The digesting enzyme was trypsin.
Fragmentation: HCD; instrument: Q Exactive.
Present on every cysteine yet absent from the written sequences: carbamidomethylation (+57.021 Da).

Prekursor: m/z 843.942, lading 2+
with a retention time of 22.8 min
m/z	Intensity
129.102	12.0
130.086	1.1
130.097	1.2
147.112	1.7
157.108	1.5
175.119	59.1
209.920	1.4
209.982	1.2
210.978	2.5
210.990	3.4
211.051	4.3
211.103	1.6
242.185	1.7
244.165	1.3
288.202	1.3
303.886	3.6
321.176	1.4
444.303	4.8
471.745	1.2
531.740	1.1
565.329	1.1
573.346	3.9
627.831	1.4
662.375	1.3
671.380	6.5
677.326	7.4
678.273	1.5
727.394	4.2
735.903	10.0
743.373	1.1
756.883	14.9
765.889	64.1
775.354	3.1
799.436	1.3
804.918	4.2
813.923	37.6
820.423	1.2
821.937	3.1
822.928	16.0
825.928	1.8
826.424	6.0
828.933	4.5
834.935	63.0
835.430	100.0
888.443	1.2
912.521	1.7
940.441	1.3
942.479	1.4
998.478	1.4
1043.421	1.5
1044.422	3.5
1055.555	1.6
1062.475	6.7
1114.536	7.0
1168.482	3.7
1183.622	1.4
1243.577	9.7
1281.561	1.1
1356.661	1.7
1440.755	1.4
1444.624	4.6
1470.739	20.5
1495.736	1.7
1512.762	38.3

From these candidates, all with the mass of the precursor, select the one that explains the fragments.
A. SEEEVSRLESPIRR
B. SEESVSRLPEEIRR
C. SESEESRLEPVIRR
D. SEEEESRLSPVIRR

Selected: B, SEESVSRLPEEIRR. The number of matched b and y ions is 8 for A, 14 for B, 7 for C and 8 for D.

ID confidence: high
Ions assigned: 157.108 -> y1-H2O; 175.119 -> y1; 444.303 -> y3; 573.346 -> y4; 662.375 -> y11-H2O++; 671.380 -> y11++; 727.394 -> y12-NH3++; 735.903 -> y12++; 756.883 -> b13++; 775.354 -> b7; 799.436 -> y6; 834.935 -> prec-H2O++; 835.430 -> prec-NH3++; 888.443 -> b8; 912.521 -> y7; 1114.536 -> b10; 1243.577 -> b11; 1356.661 -> b12; 1495.736 -> b13-NH3; 1512.762 -> b13